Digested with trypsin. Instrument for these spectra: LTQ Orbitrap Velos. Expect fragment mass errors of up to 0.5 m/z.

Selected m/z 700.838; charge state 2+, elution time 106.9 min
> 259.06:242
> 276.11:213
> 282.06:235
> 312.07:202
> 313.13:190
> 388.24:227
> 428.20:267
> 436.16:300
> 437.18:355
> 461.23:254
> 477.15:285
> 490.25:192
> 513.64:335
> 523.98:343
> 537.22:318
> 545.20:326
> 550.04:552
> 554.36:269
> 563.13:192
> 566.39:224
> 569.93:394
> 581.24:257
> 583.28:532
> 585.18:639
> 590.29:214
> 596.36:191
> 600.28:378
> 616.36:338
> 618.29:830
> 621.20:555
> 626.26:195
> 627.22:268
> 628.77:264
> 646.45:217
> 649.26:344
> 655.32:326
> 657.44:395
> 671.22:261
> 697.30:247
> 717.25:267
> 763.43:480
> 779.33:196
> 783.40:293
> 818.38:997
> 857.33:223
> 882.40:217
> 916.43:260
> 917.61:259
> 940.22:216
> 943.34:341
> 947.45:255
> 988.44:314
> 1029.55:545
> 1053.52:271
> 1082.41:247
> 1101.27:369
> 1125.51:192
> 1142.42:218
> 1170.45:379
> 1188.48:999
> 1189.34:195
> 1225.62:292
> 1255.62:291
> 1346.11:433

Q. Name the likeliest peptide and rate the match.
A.
1. VLSGTC(+57.02)SLFC(+57.02)EK: 0.99

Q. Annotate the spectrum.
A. 259.06 is y2-NH3 | 276.11 is y2 | 436.16 is y3 | 583.28 is y4 | 590.29 is a6 | 600.28 is b6-H2O | 618.29 is b6 | 783.40 is y6 | 818.38 is b8 | 943.34 is y7 | 947.45 is b9-H2O | 1101.27 is y9 | 1125.51 is b10 | 1188.48 is y10 | 1189.34 is y10 isotope

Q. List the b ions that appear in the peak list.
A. b6, b8 and b10.